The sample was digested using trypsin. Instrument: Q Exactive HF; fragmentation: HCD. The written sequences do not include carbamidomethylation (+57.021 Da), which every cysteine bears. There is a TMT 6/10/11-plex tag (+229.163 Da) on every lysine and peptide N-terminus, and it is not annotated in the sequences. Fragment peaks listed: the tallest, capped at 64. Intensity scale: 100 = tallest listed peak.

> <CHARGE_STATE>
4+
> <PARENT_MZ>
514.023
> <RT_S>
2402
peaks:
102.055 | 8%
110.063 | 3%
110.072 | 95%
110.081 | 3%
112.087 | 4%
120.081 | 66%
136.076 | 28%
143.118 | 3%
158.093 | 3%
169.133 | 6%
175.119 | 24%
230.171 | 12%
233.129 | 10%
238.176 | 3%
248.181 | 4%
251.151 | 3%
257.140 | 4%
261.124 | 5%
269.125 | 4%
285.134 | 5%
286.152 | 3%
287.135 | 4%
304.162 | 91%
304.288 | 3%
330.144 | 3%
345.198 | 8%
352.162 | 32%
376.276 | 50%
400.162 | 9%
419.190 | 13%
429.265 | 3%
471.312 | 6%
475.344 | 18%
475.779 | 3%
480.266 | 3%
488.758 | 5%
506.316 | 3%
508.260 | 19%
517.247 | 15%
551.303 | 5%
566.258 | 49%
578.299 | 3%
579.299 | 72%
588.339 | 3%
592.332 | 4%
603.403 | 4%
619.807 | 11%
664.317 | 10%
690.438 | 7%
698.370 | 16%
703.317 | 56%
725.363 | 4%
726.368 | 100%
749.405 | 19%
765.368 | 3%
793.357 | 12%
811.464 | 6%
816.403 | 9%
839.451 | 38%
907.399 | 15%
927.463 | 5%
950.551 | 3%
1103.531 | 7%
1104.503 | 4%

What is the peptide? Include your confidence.
DGDFENPVPYSGAVK
Reliability: secure

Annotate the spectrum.
376.276	y1
475.344	y2
238.176	y2^2
603.403	y4
690.438	y5
950.551	y7
475.779	y7^2
345.198	b1
517.247	b3
664.317	b4
793.357	b5
907.399	b6
1103.531	b8
765.368	a5
102.055	immonium E
120.081	immonium F
136.076	immonium Y
230.171	whole tag
Probable second peptide in the scan: DYAFIHFDER, charge 3, m/z 514.59; its peaks: y1 175.119, y2 304.162, y3 419.190, b2 508.260, y4 566.258, b3 579.299, y5 703.317, b4 726.368, y6 816.403, b5 839.451